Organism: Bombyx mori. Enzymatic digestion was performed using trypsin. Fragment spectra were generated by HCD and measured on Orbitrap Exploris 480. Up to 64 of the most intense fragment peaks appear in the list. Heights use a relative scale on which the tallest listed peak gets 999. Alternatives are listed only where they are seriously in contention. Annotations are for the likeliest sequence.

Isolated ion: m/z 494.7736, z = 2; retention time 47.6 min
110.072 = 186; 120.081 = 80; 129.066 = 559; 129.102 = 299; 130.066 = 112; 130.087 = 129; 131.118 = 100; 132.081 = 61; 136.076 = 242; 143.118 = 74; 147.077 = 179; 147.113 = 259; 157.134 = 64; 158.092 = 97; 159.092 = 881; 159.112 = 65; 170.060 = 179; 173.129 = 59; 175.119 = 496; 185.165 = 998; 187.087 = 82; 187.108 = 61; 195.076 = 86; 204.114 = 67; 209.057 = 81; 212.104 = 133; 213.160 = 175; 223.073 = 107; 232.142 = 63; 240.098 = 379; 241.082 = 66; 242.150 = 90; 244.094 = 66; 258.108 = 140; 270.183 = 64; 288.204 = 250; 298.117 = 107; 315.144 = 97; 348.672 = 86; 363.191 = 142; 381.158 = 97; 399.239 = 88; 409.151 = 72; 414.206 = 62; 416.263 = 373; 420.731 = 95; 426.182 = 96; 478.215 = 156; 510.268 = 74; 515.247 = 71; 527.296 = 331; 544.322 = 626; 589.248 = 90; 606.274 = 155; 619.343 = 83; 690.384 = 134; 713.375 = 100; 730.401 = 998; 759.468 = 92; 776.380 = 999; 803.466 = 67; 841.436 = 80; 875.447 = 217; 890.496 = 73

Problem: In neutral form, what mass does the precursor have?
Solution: The neutral mass is 987.533 Da, from (m/z − 1.00728) × 2.

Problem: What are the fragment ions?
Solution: 147.113 -> y1 +K, 363.191 -> y3 +TD, 478.215 -> y4 +D, 606.274 -> y5 +Q, 776.380 -> y7 +GL, 875.447 -> y8 +V, 213.160 -> b2 +LV, 270.183 -> b3 +G, 129.102 -> y1-H2O, 130.087 -> y1-NH3, 589.248 -> y5-NH3, 185.165 -> a2

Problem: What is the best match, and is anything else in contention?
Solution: LVGLQDTDK
ID confidence: 90%

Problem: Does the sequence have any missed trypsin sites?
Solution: No.

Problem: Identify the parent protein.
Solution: Mitochondrial thioredoxin 2 (692981, Q2F5J9), residues 122 to 130.

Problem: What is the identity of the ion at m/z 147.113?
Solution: The peak at m/z 147.113 is assigned to y1, which represents the last residue (K), charge 1+.

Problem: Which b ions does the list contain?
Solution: b2 and b3.